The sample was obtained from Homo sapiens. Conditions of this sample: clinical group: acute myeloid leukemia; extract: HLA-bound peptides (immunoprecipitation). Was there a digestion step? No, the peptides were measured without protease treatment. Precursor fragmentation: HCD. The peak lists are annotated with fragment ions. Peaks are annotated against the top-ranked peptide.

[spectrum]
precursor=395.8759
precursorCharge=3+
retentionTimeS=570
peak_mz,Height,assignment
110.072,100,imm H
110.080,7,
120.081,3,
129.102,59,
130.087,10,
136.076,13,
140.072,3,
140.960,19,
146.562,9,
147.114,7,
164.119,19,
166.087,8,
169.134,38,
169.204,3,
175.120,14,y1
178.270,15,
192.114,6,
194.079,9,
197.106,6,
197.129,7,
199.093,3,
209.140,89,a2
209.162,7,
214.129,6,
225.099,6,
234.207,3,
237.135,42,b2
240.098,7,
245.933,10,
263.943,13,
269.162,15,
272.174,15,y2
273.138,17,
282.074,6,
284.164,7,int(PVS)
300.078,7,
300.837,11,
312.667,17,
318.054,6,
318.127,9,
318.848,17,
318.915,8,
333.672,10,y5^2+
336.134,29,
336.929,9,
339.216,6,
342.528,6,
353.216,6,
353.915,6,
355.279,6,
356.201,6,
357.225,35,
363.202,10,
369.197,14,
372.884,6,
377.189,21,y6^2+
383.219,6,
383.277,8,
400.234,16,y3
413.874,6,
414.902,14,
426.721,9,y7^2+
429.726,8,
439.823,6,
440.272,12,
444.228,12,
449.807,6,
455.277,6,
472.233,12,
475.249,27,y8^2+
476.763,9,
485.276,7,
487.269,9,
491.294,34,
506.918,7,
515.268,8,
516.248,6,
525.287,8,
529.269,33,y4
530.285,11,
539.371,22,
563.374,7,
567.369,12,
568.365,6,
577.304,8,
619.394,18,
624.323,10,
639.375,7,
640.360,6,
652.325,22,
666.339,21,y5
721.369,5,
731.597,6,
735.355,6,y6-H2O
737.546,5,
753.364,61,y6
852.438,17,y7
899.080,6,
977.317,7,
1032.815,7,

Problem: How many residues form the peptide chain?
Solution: Residues: 10.

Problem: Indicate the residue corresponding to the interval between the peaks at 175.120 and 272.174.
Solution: Here the gap is 97.054, a match for proline (P) with its residue mass of 97.053.

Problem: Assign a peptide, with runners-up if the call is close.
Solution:
* HVPVSHEQPR (99%)

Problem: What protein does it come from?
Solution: Solute carrier family 38 member 10 (SLC38A10, Q9HBR0), residues 993 to 1002.

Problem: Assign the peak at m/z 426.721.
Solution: At m/z 426.721 the ion is y7^2+, which denotes the last 7 residues (VSHEQPR), charge 2+.

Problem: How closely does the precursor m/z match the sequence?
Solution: The calculated m/z is 395.8756, so the error is +0.7 ppm.